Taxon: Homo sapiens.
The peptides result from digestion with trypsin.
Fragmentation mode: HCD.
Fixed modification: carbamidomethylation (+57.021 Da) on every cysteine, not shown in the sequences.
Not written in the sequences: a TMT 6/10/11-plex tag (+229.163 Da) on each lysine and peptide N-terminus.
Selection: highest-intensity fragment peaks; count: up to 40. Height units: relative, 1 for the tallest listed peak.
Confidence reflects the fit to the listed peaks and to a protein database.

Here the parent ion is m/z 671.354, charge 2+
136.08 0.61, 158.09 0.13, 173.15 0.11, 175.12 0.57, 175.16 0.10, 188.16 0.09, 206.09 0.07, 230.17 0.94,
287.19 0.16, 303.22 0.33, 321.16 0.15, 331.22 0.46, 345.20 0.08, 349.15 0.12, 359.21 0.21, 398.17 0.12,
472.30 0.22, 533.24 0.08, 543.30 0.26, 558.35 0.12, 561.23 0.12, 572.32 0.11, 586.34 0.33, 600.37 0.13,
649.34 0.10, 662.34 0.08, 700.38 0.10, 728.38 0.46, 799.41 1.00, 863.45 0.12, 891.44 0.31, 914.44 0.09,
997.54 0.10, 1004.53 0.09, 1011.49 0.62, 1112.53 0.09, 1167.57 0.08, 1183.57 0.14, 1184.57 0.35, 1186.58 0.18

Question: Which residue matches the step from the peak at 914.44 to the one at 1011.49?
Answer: Observed difference: 97.05. Matching residue: proline (P). Residue mass: 97.05.

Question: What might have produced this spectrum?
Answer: TPDGQYIYR (0.99)

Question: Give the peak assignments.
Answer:
mz,ion
799.41,y6
230.17,tag ion
1011.49,y8
136.08,Y immonium
175.12,y1
728.38,b5
331.22,b1
303.22,a1
891.44,b6
543.30,b3
321.16,y2-NH3
158.09,y1-NH3
349.15,internal GQY
398.17,internal PDGQ
863.45,a6
561.23,internal PDGQY
700.38,a5
914.44,y7
1004.53,b7

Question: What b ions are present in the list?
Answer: b1, b3, b5, b6 and b7.

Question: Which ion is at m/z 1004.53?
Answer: The signal at m/z 1004.53 corresponds to b7, namely the first 7 residues (TPDGQYI), charge 1+.

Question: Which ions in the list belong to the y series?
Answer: y1, y6, y7 and y8.

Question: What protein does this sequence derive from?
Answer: Chromosome transmission fidelity protein 18 homolog (CHTF18, Q8WVB6), residues 808 to 816.